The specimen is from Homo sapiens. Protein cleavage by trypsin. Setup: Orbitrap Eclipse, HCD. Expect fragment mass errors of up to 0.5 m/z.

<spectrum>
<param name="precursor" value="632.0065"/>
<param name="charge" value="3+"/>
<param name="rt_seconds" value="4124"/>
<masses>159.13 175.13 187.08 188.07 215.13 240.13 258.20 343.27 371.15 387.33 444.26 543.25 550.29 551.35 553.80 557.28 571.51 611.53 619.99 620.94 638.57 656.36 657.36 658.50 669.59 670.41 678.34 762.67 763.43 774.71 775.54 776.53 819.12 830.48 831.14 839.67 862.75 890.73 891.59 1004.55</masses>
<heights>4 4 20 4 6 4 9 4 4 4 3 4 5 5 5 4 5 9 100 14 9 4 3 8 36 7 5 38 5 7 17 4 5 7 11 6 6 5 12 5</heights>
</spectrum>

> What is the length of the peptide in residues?
Number of residues: 19.

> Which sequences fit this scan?
LGSLWVPGGQGGSGNPVRR
Confidence: 0.99

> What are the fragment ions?
619.99 is y13++, 762.67 is y15++, 669.59 is y14++, 258.20 is b3, 862.75 is y17++, 819.12 is y16++, 571.51 is y12++, 557.28 is b5, 159.13 is Imm-W, 240.13 is b3-H2O, 371.15 is b4, 175.13 is y1, 656.36 is b6